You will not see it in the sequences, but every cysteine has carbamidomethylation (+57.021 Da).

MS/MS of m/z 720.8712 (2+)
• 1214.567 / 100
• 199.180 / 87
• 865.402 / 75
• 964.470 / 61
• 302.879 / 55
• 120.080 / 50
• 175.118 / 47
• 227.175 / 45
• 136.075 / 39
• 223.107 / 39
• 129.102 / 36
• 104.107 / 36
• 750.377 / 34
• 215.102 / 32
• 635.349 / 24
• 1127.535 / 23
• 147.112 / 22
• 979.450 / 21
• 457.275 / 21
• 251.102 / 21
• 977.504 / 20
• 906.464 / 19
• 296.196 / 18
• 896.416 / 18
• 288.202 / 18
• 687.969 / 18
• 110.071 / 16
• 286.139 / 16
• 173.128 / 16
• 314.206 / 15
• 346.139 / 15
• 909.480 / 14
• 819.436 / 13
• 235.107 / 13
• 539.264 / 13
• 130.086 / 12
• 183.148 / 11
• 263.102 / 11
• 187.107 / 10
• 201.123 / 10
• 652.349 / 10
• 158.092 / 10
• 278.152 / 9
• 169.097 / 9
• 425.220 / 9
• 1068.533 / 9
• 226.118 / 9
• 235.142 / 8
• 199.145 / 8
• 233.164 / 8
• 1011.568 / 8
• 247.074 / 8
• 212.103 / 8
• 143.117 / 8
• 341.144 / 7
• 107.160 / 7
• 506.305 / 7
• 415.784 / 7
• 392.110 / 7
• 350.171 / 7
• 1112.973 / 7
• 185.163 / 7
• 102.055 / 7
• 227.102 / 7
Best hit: LLSYVDDEAFIR [near certain]
Modified residues: none | Chemical formula: C66H101N15O21 | Monoisotopic mass: 1439.7296 Da | Mass error: -1.2 ppm | Intensity explained: 56% | Bonds covered: 9 of 11 | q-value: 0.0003 | Residues whose order the peaks leave open: A9-F10
Annotation:
1214.567  y10+
199.180  a2+
865.402  y7+
964.470  y8+
120.080  immonium F
175.118  y1+
227.175  b2+
136.075  immonium Y
223.107  internal-SY-CO
750.377  y6+
635.349  y5+
1127.535  y9+
251.102  internal-SY
296.196  b3-H2O+
288.202  y2+
173.128  internal-LS-CO
314.206  b3+
201.123  internal-LS
158.092  y1-NH3+
506.305  y4+
350.171  internal-SYV
102.055  immonium E
Probably co-isolated: VDALM(ox)DEINFMK/2 at m/z 721.34, with y1+ 147.112, b2+ 215.102, y2+ 278.152, b3+ 286.139, y3+ 425.220, y4+ 539.264, y5+ 652.349, y7+ 896.416

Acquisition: organism=Mus musculus. Conditions of this sample: treatment: anti-DBT antibody pull-down. The proteins underwent trypsin digestion. Note that the data were acquired on Q Exactive with HCD fragmentation.